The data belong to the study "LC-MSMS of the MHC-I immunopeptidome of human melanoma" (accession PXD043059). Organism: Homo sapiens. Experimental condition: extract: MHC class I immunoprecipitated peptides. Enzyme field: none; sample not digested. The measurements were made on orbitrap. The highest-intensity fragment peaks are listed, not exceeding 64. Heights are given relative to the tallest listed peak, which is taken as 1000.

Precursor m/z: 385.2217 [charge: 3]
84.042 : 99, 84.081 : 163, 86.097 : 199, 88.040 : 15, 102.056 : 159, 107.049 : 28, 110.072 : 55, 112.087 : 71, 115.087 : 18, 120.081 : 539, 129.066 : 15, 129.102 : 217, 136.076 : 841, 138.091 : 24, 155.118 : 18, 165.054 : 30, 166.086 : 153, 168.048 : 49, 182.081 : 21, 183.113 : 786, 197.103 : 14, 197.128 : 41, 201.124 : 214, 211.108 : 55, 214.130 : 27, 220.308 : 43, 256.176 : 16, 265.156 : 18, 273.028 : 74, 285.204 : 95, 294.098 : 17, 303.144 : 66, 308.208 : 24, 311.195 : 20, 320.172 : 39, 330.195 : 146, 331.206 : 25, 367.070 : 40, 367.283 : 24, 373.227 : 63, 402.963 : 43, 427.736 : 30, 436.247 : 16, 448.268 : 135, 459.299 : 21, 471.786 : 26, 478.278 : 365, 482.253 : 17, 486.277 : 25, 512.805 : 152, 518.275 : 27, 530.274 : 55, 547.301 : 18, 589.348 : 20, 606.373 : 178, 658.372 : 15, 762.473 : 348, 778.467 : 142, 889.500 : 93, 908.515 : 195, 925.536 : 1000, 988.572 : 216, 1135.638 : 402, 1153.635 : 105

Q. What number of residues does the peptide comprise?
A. 9 residues.

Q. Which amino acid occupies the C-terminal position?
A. The residue is phenylalanine (F).

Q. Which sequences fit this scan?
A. EVYRKGRVF
Certainty: 0.99
Also possible: none close

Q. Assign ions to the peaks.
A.
166.09 → y1
265.16 → y2
478.28 → y4
606.37 → y5
762.47 → y6
925.54 → y7
512.81 → y8^2
889.50 → b7
988.57 → b8
589.35 → y5-NH3
373.23 → y6-NH3^2
908.52 → y7-NH3
211.11 → b2-H2O
530.27 → b4-H2O
658.37 → b5-H2O
436.25 → b7-H2O^2
486.28 → b8-NH3^2
102.06 → a1
201.12 → a2
214.13 → GR internal
256.18 → RV internal
285.20 → RK internal
320.17 → YR internal
448.27 → YRK internal
84.08 → imm(K-NH3)
112.09 → imm(R-NH3)
120.08 → imm(F)
136.08 → imm(Y)

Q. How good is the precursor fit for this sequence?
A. Calculated m/z: 385.2207; error: +2.5 ppm.